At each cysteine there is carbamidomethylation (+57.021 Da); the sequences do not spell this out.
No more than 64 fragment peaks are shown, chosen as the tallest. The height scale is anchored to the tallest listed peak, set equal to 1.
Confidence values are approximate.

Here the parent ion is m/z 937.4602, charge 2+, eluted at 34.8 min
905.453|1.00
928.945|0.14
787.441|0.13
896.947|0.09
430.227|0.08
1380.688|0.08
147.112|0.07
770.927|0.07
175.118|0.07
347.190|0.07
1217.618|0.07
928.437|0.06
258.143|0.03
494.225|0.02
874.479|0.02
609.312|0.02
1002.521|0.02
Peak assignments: prec-CH4SO++ at 905.453, prec-NH3++ at 928.945, b6+ at 787.441, y4-CH4SO+ at 430.227, b11+ at 1380.688, y1+ at 147.112, y3+ at 347.190, b10+ at 1217.618, prec-H2O++ at 928.437, y2-H2O+ at 258.143, y4+ at 494.225, b7+ at 874.479, b10++ at 609.312, b8+ at 1002.521
Possible identities:
1. RIEQFLSQNTYM(+15.99)AEK | confident
PTMs: oxidation on M12 | Elemental formula: C81H128N22O27S | Intensity explained: 89% | Cleavages seen: 7 of 14

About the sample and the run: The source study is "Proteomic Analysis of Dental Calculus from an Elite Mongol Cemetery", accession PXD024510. The sample: organism: Homo sapiens; material: dental calculus (archaeological); extract: SP3 protein extraction, trypsin digest. Protease for the digest: trypsin. Measurements were performed with Q Exactive as the instrument.